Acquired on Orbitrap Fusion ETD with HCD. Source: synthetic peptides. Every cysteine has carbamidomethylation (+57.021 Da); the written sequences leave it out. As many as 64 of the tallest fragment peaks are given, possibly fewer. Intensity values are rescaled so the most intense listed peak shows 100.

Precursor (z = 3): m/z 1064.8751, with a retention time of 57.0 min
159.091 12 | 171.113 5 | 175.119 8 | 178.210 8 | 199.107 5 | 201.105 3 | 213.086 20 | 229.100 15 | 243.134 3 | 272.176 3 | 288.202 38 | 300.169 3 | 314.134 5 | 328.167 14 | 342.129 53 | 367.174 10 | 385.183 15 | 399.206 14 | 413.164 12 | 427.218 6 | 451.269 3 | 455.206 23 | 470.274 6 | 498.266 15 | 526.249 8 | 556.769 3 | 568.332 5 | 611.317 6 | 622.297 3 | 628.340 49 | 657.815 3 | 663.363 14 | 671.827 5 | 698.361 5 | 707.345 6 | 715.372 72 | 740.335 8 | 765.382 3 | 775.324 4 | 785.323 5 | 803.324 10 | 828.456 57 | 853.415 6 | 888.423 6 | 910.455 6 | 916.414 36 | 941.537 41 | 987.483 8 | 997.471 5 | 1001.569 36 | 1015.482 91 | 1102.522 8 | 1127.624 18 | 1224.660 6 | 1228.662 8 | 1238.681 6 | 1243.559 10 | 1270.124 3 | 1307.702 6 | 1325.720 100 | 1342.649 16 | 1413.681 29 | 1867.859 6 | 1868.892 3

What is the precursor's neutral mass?
It comes to 3191.603 Da, via (m/z − 1.00728) × 3.

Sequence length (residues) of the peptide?
Its length is 28 residues.

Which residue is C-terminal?
Arginine (R).

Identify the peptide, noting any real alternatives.
SYDAQTHLVPMVAPDELPTWILSPQDLR (almost certain)

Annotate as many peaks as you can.
159.091 = immonium W, 171.113 = int VA, 175.119 = y1, 199.107 = int PT, 201.105 = int PM-CO, 213.086 = int PD, 229.100 = int PM, 243.134 = int EL, 272.176 = int WI-CO, 288.202 = y2, 300.169 = int WI, 328.167 = int VPM, 342.129 = int PDE, 367.174 = int QTH, 385.183 = int PTW, 399.206 = int PMVA, 413.164 = int APDE, 451.269 = int THLV, 455.206 = int PDEL, 498.266 = int LPTW, 556.769 = b10(2+), 611.317 = y5-NH3, 622.297 = b11(2+), 628.340 = y5, 663.363 = y11(2+), 671.827 = b12(2+), 707.345 = b13(2+), 715.372 = y6, 785.323 = b7-H2O, 803.324 = b7, 828.456 = y7, 888.423 = a8, 916.414 = b8, 941.537 = y8, 987.483 = a9, 997.471 = b9-H2O, 1015.482 = b9, 1127.624 = y9, 1228.662 = y10, 1243.559 = b11, 1307.702 = y11-H2O, 1325.720 = y11, 1342.649 = b12, 1413.681 = b13

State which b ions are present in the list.
b7, b8, b9, b10, b11, b12 and b13.

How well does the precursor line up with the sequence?
m/z (calc) = 1064.8727; error = +2.3 ppm.

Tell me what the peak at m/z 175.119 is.
m/z 175.119 represents y1, namely the last residue (R), charge 1+.

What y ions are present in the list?
y1, y2, y5, y6, y7, y8, y9, y10 and y11.